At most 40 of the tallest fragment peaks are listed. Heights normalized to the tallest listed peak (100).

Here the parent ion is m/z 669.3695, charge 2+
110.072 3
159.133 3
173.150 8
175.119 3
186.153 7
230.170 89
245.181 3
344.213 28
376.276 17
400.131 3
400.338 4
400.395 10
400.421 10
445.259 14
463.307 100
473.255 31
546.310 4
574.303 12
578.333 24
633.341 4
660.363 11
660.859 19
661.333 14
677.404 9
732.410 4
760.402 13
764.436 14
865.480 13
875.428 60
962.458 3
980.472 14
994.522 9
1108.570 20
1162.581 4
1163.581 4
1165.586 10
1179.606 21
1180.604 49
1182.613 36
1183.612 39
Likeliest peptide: [+229.1629]-NETSVDSK[+229.1629] 99%
PTMs: a TMT 6/10/11-plex tag on the N-terminus and a TMT 6/10/11-plex tag on K8
Chemical formula: C50[13C]8H98N12[15N]2O21
Monoisotopic mass: 1336.7240 Da
Intensity explained: 66%
Bonds covered: 7 of 7
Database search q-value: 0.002
Protein match: Caspase-3 (Casp3, P55213)
Protein's organism: Rattus norvegicus
Observed mass: 1336.724 Da
Peak assignments:
110.072 3 n/a
159.133 3 n/a
173.150 8 n/a
175.119 3 n/a
186.153 7 n/a
230.170 89 cleaved tag
245.181 3 n/a
344.213 28 b1
376.276 17 y1
400.131 3 n/a
400.338 4 n/a
400.395 10 n/a
400.421 10 n/a
445.259 14 a2
463.307 100 y2
473.255 31 b2
546.310 4 a3
574.303 12 b3
578.333 24 y3
633.341 4 a4
660.363 11 parent-H2O^2
660.859 19 parent-NH3^2
661.333 14 b4
677.404 9 y4
732.410 4 a5
760.402 13 b5
764.436 14 y5
865.480 13 y6
875.428 60 b6
962.458 3 b7
980.472 14 n/a
994.522 9 y7
1108.570 20 n/a
1162.581 4 n/a
1163.581 4 n/a
1165.586 10 n/a
1179.606 21 n/a
1180.604 49 n/a
1182.613 36 n/a
1183.612 39 n/a

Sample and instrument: The sample comes from Rattus norvegicus. Heated tissue or blood lysates processed with modified SP3, trypsin digestion, TMT10 labelling; shotgun LC-MS/MS on Q Exactive and Orbitrap Fusion Lumos. The proteins underwent trypsin digestion. Acquired with HCD fragmentation.